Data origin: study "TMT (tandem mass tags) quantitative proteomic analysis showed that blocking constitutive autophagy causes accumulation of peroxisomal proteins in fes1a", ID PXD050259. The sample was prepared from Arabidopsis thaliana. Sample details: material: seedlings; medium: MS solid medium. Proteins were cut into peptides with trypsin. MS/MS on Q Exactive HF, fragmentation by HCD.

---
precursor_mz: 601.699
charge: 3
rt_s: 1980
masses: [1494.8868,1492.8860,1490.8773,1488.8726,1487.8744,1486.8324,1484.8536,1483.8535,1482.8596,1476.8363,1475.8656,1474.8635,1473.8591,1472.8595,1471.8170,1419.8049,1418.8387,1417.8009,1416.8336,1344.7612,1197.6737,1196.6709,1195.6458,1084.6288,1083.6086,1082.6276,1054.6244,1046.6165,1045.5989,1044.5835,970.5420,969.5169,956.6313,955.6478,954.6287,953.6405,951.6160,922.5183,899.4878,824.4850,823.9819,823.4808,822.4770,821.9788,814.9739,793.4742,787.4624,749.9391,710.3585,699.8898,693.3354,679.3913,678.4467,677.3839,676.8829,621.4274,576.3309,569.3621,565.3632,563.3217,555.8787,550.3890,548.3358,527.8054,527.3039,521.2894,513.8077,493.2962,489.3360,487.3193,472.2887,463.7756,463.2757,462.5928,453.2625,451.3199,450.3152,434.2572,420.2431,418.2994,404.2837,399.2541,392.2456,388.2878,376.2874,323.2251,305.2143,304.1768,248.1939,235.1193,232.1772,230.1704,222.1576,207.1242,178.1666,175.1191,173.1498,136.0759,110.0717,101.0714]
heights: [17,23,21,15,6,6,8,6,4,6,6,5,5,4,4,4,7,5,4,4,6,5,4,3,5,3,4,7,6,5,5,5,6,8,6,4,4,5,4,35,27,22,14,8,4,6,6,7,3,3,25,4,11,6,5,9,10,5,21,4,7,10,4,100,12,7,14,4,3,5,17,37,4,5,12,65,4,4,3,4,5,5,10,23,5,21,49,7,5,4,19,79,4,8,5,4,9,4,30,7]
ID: (tmtpro)-SEGDK(tmtpro)LNK(tmtpro)
Confidence in the match: 90%
Modifications: a TMTpro tag on the N-terminus, a TMTpro tag on K5 and a TMTpro tag on K8
Elemental formula: C60[13C]21H138N14[15N]6O24
Cleavages seen: 6 of 7
Observed mass: 1802.075 Da
Stretches of unproven order: G3-D4
Marked peaks: 451.32 = y1, 305.21 = intact tag, 693.34 = b4, 565.36 = y2, 678.45 = y3, 392.25 = b1, 521.29 = b2, 555.88 = y4++, 677.38 = b7++ isotope, 676.88 = b7++, 493.30 = a2, 548.34 = y2-NH3, 563.32 = b5++